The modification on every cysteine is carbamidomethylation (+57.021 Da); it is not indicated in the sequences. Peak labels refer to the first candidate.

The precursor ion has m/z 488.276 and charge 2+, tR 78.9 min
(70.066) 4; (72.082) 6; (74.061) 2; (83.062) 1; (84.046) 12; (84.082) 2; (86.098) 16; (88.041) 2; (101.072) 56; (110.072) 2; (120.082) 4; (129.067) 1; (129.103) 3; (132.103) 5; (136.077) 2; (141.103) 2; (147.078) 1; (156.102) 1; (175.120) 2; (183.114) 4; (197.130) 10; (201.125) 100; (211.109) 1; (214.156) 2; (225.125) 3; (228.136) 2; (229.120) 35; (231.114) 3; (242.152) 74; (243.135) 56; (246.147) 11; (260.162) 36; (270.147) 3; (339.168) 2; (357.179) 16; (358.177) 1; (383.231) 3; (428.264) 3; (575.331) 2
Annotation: no assignments
Shortlist: not identified
Neutral mass: 974.537 Da

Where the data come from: Sample: Mus musculus. Sample details: strain: AML12; material: extracellular vesicles from hepatocyte conditioned medium; genotype: wild type; medium: serum-free medium; time: 48 h conditioning; extract: ultracentrifugation EV pellet. Peptides were produced with trypsin as the protease. Instrument of acquisition: Q Exactive.